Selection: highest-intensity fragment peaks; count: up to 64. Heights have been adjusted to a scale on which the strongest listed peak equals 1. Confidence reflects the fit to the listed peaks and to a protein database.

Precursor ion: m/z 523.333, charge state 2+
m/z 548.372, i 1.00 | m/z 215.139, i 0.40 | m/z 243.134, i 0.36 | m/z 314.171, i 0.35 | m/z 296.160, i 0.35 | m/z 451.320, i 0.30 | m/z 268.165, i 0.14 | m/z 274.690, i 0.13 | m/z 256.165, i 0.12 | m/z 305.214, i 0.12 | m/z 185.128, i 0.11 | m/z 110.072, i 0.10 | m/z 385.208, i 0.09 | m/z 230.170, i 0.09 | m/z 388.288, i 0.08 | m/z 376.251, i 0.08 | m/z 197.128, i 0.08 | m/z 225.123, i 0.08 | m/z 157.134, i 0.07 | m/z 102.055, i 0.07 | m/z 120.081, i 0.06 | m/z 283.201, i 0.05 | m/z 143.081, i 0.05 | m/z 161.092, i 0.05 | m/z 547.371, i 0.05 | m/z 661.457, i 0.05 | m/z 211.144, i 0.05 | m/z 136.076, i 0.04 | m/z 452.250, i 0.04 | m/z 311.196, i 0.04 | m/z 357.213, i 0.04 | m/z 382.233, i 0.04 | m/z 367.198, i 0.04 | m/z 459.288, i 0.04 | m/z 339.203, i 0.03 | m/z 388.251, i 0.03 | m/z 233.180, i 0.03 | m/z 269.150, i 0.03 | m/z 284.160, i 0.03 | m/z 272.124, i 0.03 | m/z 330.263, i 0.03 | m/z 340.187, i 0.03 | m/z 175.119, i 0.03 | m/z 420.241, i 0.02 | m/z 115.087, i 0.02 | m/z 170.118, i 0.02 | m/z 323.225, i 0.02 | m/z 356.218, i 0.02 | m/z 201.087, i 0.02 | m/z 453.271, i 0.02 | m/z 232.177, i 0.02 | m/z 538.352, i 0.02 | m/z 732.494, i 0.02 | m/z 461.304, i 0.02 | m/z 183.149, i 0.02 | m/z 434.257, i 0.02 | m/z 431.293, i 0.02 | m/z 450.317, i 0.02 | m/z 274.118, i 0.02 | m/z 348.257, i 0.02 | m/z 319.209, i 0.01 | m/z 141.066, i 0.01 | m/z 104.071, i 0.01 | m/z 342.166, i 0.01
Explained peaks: 102.055 (a1), 115.087 (AA-CO internal), 143.081 (AA internal), 157.134 (LA-CO internal), 183.149 (LP-CO internal), 185.128 (LA internal), 211.144 (LP internal), 215.139 (a2), 225.123 (b2-H2O), 243.134 (b2), 256.165 (LAA internal), 296.160 (b3-H2O), 305.214 (intact tag), 314.171 (b3), 357.213 (a4), 367.198 (b4-H2O), 385.208 (b4), 451.320 (y1), 548.372 (y2), 661.457 (y3), 732.494 (y4)
Peptide: ELAALPK[+304.2071], probability 95%
Formula: C42[13C]7H85N9[15N]2O13
Calculated mass: 1044.6504 Da
Protein match: Leucine-rich repeat-containing protein 59 (LRRC59, Q96AG4)
Protein positions: 34-40
Organism: Homo sapiens
Precursor neutral mass: 1044.651 Da

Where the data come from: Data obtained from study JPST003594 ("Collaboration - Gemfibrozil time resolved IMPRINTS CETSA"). The sample material stems from Homo sapiens. Conditions of this sample: strain: PC3; fraction: 5. Cleaved with trypsin. Instrument used: Q Exactive. Fragmentation used: HCD.